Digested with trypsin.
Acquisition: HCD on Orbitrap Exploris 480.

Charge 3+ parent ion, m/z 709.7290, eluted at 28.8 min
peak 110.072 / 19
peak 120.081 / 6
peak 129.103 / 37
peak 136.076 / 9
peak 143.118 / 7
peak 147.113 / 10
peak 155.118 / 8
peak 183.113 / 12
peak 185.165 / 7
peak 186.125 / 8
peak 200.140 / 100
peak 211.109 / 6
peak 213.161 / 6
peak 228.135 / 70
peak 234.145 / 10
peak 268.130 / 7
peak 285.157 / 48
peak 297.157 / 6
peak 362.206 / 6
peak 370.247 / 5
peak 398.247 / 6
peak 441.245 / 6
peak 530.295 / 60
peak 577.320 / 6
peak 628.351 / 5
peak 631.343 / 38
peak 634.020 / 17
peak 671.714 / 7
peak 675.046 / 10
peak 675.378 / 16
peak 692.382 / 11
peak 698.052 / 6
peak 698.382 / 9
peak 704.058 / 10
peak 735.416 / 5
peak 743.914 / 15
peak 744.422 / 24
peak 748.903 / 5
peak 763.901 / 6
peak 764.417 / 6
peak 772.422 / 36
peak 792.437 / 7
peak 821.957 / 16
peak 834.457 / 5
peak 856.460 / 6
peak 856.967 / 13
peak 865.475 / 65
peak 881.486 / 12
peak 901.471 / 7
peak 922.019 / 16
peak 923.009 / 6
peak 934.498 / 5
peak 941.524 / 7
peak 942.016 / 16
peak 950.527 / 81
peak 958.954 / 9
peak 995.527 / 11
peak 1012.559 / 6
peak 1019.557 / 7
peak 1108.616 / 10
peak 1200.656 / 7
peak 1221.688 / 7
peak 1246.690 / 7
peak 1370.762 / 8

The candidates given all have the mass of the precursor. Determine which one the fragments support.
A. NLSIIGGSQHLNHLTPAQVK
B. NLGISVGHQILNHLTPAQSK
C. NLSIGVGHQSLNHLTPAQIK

Select B (NLGISVGHQILNHLTPAQSK). Count the b and y ions that match: 3 for A, 24 for B and 9 for C.

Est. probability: 99%
Marked peaks: 110.072 Imm-H, 129.103 y1-H2O, 147.113 y1, 200.140 a2, 211.109 b2-NH3, 228.135 b2, 234.145 y2, 268.130 b3-NH3, 285.157 b3, 297.157 int. PAQ, 362.206 y3, 370.247 a4, 398.247 b4, 441.245 y8²⁺, 530.295 y5, 631.343 y6, 634.020 y18³⁺, 671.714 y19³⁺, 675.378 y12²⁺, 692.382 b13²⁺, 704.058 p-NH3³⁺, 743.914 y13²⁺, 744.422 y7, 763.901 y14-NH3²⁺, 772.422 y14²⁺, 821.957 y15²⁺, 856.460 y16-H2O²⁺, 856.967 y16-NH3²⁺, 865.475 y16²⁺, 881.486 y8, 922.019 y17²⁺, 941.524 y18-H2O²⁺, 942.016 y18-NH3²⁺, 950.527 y18²⁺, 995.527 y9, 1019.557 b10, 1108.616 y10, 1221.688 y11, 1246.690 b12